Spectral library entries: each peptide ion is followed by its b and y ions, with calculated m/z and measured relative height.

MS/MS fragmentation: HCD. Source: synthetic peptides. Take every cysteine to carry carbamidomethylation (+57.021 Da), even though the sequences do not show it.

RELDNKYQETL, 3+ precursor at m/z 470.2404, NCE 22
132.102 (0.62) y1
233.150 (0.30) y2
257.635 (0.02) b4 2+
286.151 (0.05) b2
362.192 (0.04) y3
378.704 (0.03) b6 2+
399.235 (0.10) b3
460.235 (0.06) b7 2+
490.251 (0.02) y4
514.262 (0.25) b4
524.265 (0.29) b8 2+
588.786 (0.90) b9 2+
628.305 (0.14) b5
639.310 (1.00) b10 2+
653.314 (0.06) y5
756.400 (0.04) b6
781.409 (0.01) y6
919.463 (0.02) b7

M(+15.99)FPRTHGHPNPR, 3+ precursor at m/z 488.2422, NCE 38
175.119 (0.07) y1
242.137 (0.09) y4 2+
272.172 (0.15) y2
295.111 (0.02) b2
310.667 (0.04) y5 2+
339.178 (0.02) y6 2+
386.215 (0.07) y3
458.231 (0.02) y8 2+
483.267 (1.00) y4
536.281 (0.03) y9 2+
584.808 (0.49) y10 2+
620.326 (0.06) y5
658.342 (0.17) y11 2+
677.348 (0.08) y6
786.372 (0.04) b6
843.393 (0.10) b7
915.454 (0.03) y8
980.452 (0.02) b8

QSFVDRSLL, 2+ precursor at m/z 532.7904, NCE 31
132.102 (0.25) y1
216.098 (0.13) b2
245.186 (0.04) y2
351.711 (0.02) y6 2+
363.166 (0.06) b3
410.701 (0.03) b7 2+
425.245 (0.02) y7 2+
467.243 (0.23) b8 2+
488.319 (0.27) y4
603.346 (1.00) y5
702.414 (0.78) y6
820.395 (0.04) b7
849.483 (0.86) y7
936.515 (0.35) y8

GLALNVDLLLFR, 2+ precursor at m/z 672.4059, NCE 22
171.113 (0.15) b2
175.119 (0.11) y1
242.150 (0.52) b3
322.187 (0.24) y2
355.234 (0.24) b4
435.271 (0.29) y3
469.277 (0.09) b5
495.293 (0.03) y8 2+
548.355 (0.18) y4
551.835 (0.16) y9 2+
568.345 (0.16) b6
587.353 (0.25) y10 2+
661.440 (0.14) y5
683.372 (0.03) b7
776.466 (0.83) y6
796.456 (0.07) b8
875.535 (0.48) y7
909.540 (0.13) b9
989.578 (1.00) y8
1022.624 (0.08) b10
1102.662 (0.24) y9
1173.699 (0.15) y10

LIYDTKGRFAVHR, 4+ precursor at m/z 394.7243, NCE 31
175.119 (0.39) y1
227.175 (0.06) b2
312.178 (0.04) y2
357.877 (0.17) y9 3+
393.230 (0.15) y6 2+
396.219 (0.07) b7 2+
411.246 (0.06) y3
421.741 (0.39) y7 2+
422.240 (0.17) b11 3+
450.574 (0.26) y11 3+
474.269 (0.07) b8 2+
485.788 (0.22) y8 2+
488.269 (1.00) y12 3+
536.312 (0.61) y9 2+
593.826 (0.74) y10 2+
629.352 (0.07) y5
675.357 (0.41) y11 2+

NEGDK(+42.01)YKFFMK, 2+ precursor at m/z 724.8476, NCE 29
147.113 (0.44) y1
244.093 (0.39) b2
278.153 (0.40) y2
301.114 (0.03) b3
416.141 (0.12) b4
425.222 (0.23) y3
517.281 (0.05) y7 2+
572.290 (0.36) y4
574.794 (0.03) y8 2+
586.247 (0.04) b5
603.305 (1.00) y9 2+
667.826 (0.52) y10 2+
700.385 (0.23) y5
749.310 (0.06) b6
863.448 (0.27) y6
877.405 (0.04) b7
1024.473 (0.12) b8
1033.554 (0.22) y7
1148.581 (0.15) y8
1171.542 (0.19) b9
1205.602 (0.85) y9
1302.582 (0.19) b10

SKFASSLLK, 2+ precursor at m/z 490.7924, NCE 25
147.113 (0.06) y1
216.134 (0.39) b2
260.197 (0.03) y2
363.203 (0.09) b3
434.240 (0.03) b4
447.276 (0.07) y8 2+
460.313 (0.02) y4
521.272 (0.01) b5
547.345 (0.07) y5
618.382 (0.26) y6
721.388 (0.03) b7
765.451 (1.00) y7
834.472 (0.04) b8

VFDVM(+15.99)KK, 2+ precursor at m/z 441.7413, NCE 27
147.113 (0.06) y1
247.144 (0.20) b2
275.208 (0.04) y2
318.673 (0.03) y5 2+
362.171 (0.07) b3
392.207 (0.46) y6 2+
422.243 (0.07) y3
521.312 (0.17) y4
636.339 (1.00) y5
783.407 (0.58) y6

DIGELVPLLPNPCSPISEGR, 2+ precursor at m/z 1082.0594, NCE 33
175.119 (0.03) y1
229.118 (0.11) b2
232.140 (0.08) y2
286.140 (0.10) b3
415.182 (0.36) b4
448.215 (0.05) y4
528.266 (0.24) b5
607.285 (0.03) y11 2+
627.335 (0.13) b6
658.352 (0.09) y6
663.827 (0.03) y12 2+
745.384 (0.03) y7
837.472 (0.04) b8
1002.467 (0.21) y9
1116.510 (0.03) y10
1213.563 (1.00) y11
1326.647 (0.13) y12
1536.784 (0.96) y14
1635.852 (0.05) y15

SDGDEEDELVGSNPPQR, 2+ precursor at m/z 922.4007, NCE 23
175.119 (0.05) y1
375.115 (0.03) b4
400.230 (0.07) y3
497.283 (0.97) y4
504.157 (0.05) b5
611.326 (0.16) y5
633.200 (0.07) b6
698.358 (0.13) y6
735.347 (0.01) y13 2+
748.227 (0.07) b7
755.379 (1.00) y7
821.371 (0.03) y15 2+
854.448 (0.35) y8
877.269 (0.10) b8
967.532 (0.15) y9
990.353 (0.22) b9
1089.422 (0.39) b10
1096.575 (0.07) y10
1146.443 (0.06) b11
1211.601 (0.10) y11
1233.475 (0.05) b12
1340.644 (0.04) y12
1347.518 (0.20) b13

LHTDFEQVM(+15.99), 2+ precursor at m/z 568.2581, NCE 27
166.053 (1.00) y1
251.150 (0.12) b2
265.122 (0.46) y2
352.198 (0.04) b3
372.172 (0.08) b6 2+
393.180 (0.04) y3
436.201 (0.07) b7 2+
467.225 (0.06) b4
614.293 (0.12) b5
743.336 (0.23) b6
871.394 (0.59) b7
970.463 (0.42) b8

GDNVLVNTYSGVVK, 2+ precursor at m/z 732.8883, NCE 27
147.113 (0.05) y1
173.056 (0.04) b2
246.181 (0.09) y2
287.099 (0.48) b3
345.250 (0.02) y3
386.167 (0.57) b4
402.271 (0.08) y4
489.303 (0.13) y5
499.251 (0.27) b5
598.320 (0.14) b6
652.366 (0.14) y6
712.362 (0.01) b7
753.414 (0.17) y7
867.457 (0.89) y8
966.525 (1.00) y9
976.473 (0.02) b9
1079.609 (0.99) y10
1178.678 (0.07) y11

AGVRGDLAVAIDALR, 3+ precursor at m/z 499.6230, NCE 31
175.119 (0.10) y1
288.203 (0.03) y2
294.179 (0.06) y5 2+
329.698 (0.02) y6 2+
335.188 (0.04) b7 2+
359.240 (0.32) y3
370.706 (0.09) b8 2+
379.232 (0.01) y7 2+
384.235 (0.01) b4
420.240 (0.07) b9 2+
455.759 (0.02) b10 2+
474.267 (0.80) y4
556.284 (0.11) b6
587.351 (0.63) y5
658.388 (0.88) y6
669.368 (0.29) b7
713.412 (0.04) y14 2+
740.405 (1.00) b8
757.457 (0.18) y7
828.494 (0.01) y8
839.473 (0.23) b9
910.510 (0.16) b10

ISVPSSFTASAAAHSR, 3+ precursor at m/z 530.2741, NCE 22
201.123 (0.07) b2
300.192 (0.02) b3
541.284 (0.01) y5
553.273 (0.01) y11 2+
596.789 (0.02) y12 2+
645.315 (1.00) y13 2+
694.849 (0.16) y14 2+
699.353 (0.02) y7
738.365 (0.13) y15 2+
871.438 (0.01) y9